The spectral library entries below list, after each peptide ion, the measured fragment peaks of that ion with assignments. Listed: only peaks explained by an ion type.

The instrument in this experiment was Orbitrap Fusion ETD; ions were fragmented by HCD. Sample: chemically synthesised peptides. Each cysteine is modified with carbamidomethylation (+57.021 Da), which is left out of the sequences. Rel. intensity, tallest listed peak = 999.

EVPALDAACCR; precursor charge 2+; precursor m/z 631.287
133.04   14 C(cam) immonium, 141.10   128 int. PA-CO, 169.10   297 int. PA
175.12   29 y1, 201.12   226 a2, 211.11   25 b2-H2O
229.12   59 b2, 282.18   88 int. PAL, 308.16   36 b3-H2O
335.15   23 y2, 379.20   32 b4-H2O, 397.21   144 b4
433.19   17 y7++, 468.24   26 int. PALDA, 495.18   75 y3
508.23   21 y9-H2O++, 517.23   999 y9++, 539.28   13 int. PALDAA
566.22   148 y4, 637.25   256 y5, 752.28   423 y6
865.36   387 y7, 936.40   236 y8, 1033.45   365 y9
Probability correct: 0.99

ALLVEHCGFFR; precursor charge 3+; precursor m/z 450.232
110.07   146 H immonium, 120.08   87 F immonium, 157.13   999 a2
158.09   17 y1-NH3, 175.12   114 y1, 185.13   339 b2
185.16   383 int. LV-CO, 199.18   94 int. LL-CO, 201.12   65 int. VE-CO
213.16   169 int. LV, 227.18   63 int. LL, 229.12   51 int. VE
239.11   18 int. EH-CO, 249.10   107 int. EH-H2O, 267.11   117 int. EH
298.10   33 int. HC, 298.21   41 b3, 305.16   19 y2-NH3
322.19   67 y2, 342.20   17 int. LVE, 365.13   11 int. CGF
366.18   61 int. VEH, 409.13   26 int. EHC-H2O, 412.19   729 y6++
427.14   21 int. EHC, 467.70   400 y7-H2O++, 469.25   38 y3
476.71   232 y7++, 479.26   42 int. LVEH, 526.24   542 y8++
573.78   26 y9-H2O++, 574.28   27 y9-H2O++ M+1, 582.78   771 y9++
639.32   60 y10++, 669.28   35 y5-NH3, 686.31   657 y5
823.36   410 y6, 934.39   48 y7-H2O, 952.41   456 y7
1051.47   54 y8
Probability correct: 0.99

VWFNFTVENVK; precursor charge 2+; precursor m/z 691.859
120.08   98 F immonium, 147.11   48 y1, 159.09   173 W immonium
234.12   21 int. FN-CO, 246.18   14 y2, 258.16   484 a2
262.12   99 int. FN, 286.15   685 b2, 306.16   93 int. WF-CO
334.16   59 int. WF, 343.16   16 int. VEN, 343.20   17 y3-NH3
360.22   125 y3, 409.19   22 int. FNF, 433.23   65 b3
448.20   38 int. WFN, 471.25   36 y4-H2O, 489.27   137 y4
510.24   13 int. FNFT, 547.26   21 b4, 588.33   132 y5
633.81   46 y10-NH3++, 689.38   286 y6, 694.33   22 b5
836.45   290 y7, 933.46   63 y8-NH3, 950.49   517 y8
1079.54   16 y9-H2O, 1080.54   117 y9-NH3, 1097.56   999 y9
1283.64   64 y10
Probability correct: 0.99